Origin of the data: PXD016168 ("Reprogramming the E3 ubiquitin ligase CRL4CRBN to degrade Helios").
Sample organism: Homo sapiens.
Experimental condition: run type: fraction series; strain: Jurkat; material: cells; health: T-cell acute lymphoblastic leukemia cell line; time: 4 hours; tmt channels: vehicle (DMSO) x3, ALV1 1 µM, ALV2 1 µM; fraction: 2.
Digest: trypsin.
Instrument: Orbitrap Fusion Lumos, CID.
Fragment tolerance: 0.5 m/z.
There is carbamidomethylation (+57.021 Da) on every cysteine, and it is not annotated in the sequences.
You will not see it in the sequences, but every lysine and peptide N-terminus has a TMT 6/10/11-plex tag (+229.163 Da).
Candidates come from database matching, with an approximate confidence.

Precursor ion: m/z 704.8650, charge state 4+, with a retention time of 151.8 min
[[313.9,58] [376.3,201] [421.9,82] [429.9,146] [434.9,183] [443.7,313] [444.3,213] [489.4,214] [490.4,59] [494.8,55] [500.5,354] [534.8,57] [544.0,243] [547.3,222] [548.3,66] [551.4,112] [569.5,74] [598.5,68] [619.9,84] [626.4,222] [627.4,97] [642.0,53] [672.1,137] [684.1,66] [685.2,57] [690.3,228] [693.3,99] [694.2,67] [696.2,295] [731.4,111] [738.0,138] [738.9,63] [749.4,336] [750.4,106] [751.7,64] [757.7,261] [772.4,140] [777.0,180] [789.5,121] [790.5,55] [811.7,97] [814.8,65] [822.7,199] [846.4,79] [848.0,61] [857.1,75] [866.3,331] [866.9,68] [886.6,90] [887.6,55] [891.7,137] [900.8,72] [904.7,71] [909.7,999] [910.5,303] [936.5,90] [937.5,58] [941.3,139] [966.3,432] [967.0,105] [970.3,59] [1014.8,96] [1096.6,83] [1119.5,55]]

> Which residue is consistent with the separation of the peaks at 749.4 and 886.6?
The peaks are 137.2 apart, matching histidine (H) with residue mass 137.1.

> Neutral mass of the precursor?
Take the m/z, subtract 1.00728, multiply what remains by 4, and you get 2815.431 Da.

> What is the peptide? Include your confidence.
1. TTDTTHLSSTEAFCVFYHLK (99%)

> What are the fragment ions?
* 313.9 = y3(2+)
* 376.3 = y1
* 443.7 = b6(2+)
* 489.4 = y2
* 490.4 = y2 iso1
* 500.5 = b7(2+)
* 544.0 = b8(2+)
* 547.3 = b3
* 548.3 = b3 iso1
* 598.5 = y7(2+)
* 626.4 = y3
* 627.4 = y3 iso1
* 672.1 = y8(2+)
* 690.3 = y15(3+)
* 693.3 = b11-18(2+)
* 731.4 = b5-18
* 738.0 = b12(2+)
* 749.4 = b5
* 750.4 = b5 iso1
* 757.7 = y17(3+)
* 777.0 = b18(3+)
* 789.5 = y4
* 790.5 = y4 iso1
* 811.7 = b13(2+)
* 822.7 = y11(2+)
* 857.1 = y12-18(2+)
* 866.3 = y12(2+)
* 886.6 = b6
* 887.6 = b6 iso1
* 891.7 = b14(2+)
* 909.7 = y13(2+)
* 936.5 = y5
* 937.5 = y5 iso1
* 941.3 = b15(2+)
* 966.3 = y14(2+)
* 1014.8 = b16(2+)